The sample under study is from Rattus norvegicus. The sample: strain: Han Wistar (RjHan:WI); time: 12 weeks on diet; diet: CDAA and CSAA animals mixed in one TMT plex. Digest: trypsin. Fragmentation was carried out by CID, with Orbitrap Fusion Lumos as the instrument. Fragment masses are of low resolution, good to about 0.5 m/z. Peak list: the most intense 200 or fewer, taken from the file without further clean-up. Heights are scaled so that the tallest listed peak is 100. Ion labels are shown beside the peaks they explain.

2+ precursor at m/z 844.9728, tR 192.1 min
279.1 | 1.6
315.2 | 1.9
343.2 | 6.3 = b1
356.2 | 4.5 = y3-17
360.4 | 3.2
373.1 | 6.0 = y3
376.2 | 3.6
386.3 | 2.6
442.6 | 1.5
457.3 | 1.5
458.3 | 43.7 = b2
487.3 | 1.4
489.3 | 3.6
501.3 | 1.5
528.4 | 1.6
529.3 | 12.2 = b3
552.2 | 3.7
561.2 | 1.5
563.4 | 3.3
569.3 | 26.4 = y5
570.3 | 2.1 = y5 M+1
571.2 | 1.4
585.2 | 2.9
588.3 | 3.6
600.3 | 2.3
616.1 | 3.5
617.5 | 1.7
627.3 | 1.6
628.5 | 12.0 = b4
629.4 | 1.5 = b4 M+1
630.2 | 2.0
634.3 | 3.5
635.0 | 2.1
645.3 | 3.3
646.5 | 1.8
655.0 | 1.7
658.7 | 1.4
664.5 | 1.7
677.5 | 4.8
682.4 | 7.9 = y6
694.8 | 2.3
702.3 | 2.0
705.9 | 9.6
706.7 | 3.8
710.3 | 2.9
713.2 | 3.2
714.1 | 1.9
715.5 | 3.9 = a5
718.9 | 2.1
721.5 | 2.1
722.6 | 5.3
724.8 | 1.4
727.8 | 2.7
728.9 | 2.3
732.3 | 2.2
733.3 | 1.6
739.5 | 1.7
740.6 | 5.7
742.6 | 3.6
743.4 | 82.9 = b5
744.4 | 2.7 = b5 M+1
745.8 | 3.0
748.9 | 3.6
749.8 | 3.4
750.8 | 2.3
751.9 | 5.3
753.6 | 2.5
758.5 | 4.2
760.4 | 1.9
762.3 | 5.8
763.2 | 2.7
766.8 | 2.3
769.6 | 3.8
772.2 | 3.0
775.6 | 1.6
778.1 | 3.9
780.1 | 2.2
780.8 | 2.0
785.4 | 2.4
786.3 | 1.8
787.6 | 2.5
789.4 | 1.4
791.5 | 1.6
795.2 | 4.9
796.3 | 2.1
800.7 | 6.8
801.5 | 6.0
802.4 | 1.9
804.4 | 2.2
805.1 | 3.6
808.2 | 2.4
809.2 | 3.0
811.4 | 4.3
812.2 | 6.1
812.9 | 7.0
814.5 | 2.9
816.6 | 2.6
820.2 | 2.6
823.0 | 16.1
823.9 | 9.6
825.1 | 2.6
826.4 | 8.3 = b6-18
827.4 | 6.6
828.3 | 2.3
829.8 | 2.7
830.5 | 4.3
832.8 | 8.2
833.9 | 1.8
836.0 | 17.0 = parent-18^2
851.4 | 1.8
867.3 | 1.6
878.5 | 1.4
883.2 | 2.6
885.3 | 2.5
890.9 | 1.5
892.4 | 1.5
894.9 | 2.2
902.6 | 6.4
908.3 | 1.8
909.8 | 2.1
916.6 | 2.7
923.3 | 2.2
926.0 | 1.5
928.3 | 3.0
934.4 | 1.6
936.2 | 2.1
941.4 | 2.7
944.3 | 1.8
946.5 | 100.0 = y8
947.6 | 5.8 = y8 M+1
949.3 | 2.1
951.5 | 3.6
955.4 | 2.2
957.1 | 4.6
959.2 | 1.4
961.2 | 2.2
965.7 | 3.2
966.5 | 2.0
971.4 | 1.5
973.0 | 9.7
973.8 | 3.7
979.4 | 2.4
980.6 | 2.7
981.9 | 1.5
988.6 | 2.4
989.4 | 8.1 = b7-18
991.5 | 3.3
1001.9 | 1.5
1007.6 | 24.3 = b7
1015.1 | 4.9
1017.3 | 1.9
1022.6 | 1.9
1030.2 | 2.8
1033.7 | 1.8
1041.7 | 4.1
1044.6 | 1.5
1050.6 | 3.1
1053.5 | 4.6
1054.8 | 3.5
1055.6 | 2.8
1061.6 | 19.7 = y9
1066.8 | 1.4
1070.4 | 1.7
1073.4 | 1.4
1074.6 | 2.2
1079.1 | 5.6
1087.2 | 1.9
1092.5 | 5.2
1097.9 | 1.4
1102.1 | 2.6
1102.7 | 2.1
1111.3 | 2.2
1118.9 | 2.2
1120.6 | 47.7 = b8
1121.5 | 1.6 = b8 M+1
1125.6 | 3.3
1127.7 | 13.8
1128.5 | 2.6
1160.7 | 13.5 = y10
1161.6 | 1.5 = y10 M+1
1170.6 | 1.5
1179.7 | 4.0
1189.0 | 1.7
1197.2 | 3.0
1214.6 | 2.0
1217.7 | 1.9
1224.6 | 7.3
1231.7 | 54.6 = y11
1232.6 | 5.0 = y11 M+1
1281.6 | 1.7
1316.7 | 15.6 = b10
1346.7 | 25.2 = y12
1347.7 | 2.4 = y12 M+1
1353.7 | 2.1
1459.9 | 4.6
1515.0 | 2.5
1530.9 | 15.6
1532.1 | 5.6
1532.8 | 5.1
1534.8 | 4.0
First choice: (tmt)-LDAVDTYIPVPTR - 0.99
Mods: a TMT 6/10/11-plex tag on the N-terminus
Formula: C74[13C]4H126N17[15N]O23
Calculated mass: 1687.9348 Da
Precursor mass error: -2.2 ppm
Matched intensity: 51%
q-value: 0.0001
Measured neutral mass: 1687.931 Da
Peptide ends: one end was not made by the enzyme
Order taken from the database: T6-Y7, P9-V10, P11-R13